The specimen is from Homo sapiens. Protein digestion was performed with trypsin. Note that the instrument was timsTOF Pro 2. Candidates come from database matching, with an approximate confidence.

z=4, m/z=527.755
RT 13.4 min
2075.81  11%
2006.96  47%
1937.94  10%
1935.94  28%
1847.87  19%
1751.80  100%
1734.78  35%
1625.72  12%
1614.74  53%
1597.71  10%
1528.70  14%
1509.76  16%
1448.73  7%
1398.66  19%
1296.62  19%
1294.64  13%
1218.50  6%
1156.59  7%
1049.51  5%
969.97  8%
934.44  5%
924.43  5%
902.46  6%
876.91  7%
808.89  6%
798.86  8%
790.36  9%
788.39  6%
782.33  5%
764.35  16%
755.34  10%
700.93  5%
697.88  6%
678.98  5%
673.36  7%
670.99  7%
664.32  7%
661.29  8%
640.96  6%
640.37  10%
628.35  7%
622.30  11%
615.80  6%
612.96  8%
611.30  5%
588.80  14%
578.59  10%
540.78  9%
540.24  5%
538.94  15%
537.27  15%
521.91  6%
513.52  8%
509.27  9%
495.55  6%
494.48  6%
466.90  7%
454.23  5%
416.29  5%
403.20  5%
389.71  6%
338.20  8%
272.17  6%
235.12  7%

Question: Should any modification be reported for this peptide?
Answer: None.

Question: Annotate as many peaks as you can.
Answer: 673.36 is y5, 788.39 is y6 +D, 537.27 is y8^2 +ER, 1398.66 is y11 +SHT, 466.90 is y11^3, 764.35 is y12^2 +E, 1614.74 is y13 +S, 1751.80 is y14 +H, 622.30 is y15^3 +L, 1935.94 is y16 +A, 2006.96 is y17 +A, 934.44 is b9, 521.91 is b14^3, 1156.59 is y9-H2O, 1597.71 is y13-NH3, 798.86 is y13-H2O^2, 1734.78 is y14-NH3, 1847.87 is y15-NH3, 924.43 is y15-NH3^2

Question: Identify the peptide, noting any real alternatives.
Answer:
#1 TAALHSESHTERDQEIQR | 0.99